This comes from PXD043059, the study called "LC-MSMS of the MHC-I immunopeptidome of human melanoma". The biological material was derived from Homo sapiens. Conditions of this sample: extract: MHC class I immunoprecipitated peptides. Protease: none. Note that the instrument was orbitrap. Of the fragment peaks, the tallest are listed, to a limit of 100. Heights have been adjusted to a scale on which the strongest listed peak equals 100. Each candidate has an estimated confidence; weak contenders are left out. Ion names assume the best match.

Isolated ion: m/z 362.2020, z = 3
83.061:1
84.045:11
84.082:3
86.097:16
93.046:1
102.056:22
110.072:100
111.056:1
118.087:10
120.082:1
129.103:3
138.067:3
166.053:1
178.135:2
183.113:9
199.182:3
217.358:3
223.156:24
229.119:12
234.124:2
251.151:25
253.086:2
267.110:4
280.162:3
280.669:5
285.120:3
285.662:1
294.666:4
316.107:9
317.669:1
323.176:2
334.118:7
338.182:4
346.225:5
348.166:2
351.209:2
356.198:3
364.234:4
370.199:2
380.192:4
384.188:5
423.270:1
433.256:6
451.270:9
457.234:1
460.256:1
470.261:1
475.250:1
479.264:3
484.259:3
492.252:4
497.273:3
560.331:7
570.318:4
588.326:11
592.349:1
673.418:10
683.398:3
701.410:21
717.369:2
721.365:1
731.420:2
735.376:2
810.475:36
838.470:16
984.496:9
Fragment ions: immonium E-H2O 84.045, immonium L/I 86.097, immonium E 102.056, immonium H 110.072, y1 118.087, a2 223.156, y2-H2O 229.119, b2 251.151, internal-HE 267.110, b5-H2O^2 285.662, b5^2 294.666, y5^2 317.669, internal-LSH 338.182, b3-H2O 346.225, b6^2 351.209, precursor-H2O^3 356.198, b3 364.234, internal-LHE 380.192, y3 384.188, a4 423.270, b4-H2O 433.256, b4 451.270, b8-H2O^2 475.250, y4-H2O 479.264, b8^2 484.259, y4 497.273, a5 560.331, b5-H2O 570.318, b5 588.326, a6 673.418, b6-H2O 683.398, b6 701.410, y6 721.365, a7 810.475, b7 838.470
Proposed peptides: {"HILSHLHEV": "99%"}
Modifications: none | Mass error: +1.5 ppm | Bonds covered: 7 of 8 | Taxon: Homo sapiens | Observed mass: 1083.584 Da